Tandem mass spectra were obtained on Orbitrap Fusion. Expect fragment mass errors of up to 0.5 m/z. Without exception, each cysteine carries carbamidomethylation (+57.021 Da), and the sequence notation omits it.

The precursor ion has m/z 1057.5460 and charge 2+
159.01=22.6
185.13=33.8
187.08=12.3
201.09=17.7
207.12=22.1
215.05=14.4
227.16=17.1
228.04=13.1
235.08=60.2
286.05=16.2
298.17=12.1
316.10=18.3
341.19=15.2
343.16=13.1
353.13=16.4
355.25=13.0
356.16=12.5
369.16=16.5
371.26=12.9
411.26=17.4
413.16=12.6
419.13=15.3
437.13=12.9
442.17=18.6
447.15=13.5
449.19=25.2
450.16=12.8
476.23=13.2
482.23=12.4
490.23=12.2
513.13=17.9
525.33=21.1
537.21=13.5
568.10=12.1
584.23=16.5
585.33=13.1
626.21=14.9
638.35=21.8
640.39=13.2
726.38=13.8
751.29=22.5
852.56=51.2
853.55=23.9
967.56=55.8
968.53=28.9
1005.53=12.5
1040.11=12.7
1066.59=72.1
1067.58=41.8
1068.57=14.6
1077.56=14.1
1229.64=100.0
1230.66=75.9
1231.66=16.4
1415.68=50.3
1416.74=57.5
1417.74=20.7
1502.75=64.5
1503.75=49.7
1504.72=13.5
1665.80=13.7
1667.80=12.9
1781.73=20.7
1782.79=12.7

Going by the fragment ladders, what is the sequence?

From precursor m/z 1057.5460 and charge 2+, the neutral mass comes to 2113.077 Da.

We read the y series from the C-terminus, starting from water plus a proton (19.018):
y(n) 185.13: +166.11 = unidentified residues
y(n) 298.17: +113.04 = L/I
y(n) 411.26: +113.09 = L/I
y(n) 525.33: +114.07 = N
y(n) 638.35: +113.02 = L/I
y(n) 852.56: +214.21 = tentatively D + V, or L/I + T, order unknown
y(n) 967.56: +115.00 = D
y(n) 1066.59: +99.03 = V
y(n) 1229.64: +163.05 = Y
y(n) 1415.68: +186.04 = W
y(n) 1502.75: +87.07 = S
y(n) 1665.80: +163.05 = Y
Whole peptide (MH+) minus the last y ion: 448.28 = unidentified residues

From a start of one proton (1.007), the b ions read from the N-terminal end:
b2 235.08: +234.07 = tentatively A + Y, or F + S, or H + P, or M(+15.99) + S, order unknown
b4 449.19: +214.11 = tentatively D + V, or L/I + T, order unknown

These steps get as far as [gap 234.07][gap 214.11]YSWYVD[gap 214.21]LNLL[gap 166.11], leaving the gaps open. I and L are not distinguished.

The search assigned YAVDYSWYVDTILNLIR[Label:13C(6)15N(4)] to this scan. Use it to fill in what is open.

234.07 = YA (calculated 234.100)
214.11 = VD (calculated 214.095)
214.21 = TI (calculated 214.132)
166.11 = R[Label:13C(6)15N(4)] (calculated 166.109)
Calculated mass 2113.076 Da; observed 2113.077 Da.

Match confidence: high
Fragment annotation:
imm W	159.01
y1	185.13
a2	207.12
b2	235.08
y2	298.17
b3-H2O	316.10
y3	411.26
b4	449.19
y4	525.33
a5	584.23
y5	638.35
y7	852.56
y7 iso1	853.55
y8	967.56
y8 iso1	968.53
y9	1066.59
y9 iso1	1067.58
y10	1229.64
y10 iso1	1230.66
y11	1415.68
y12	1502.75
y12 iso1	1503.75
y13	1665.80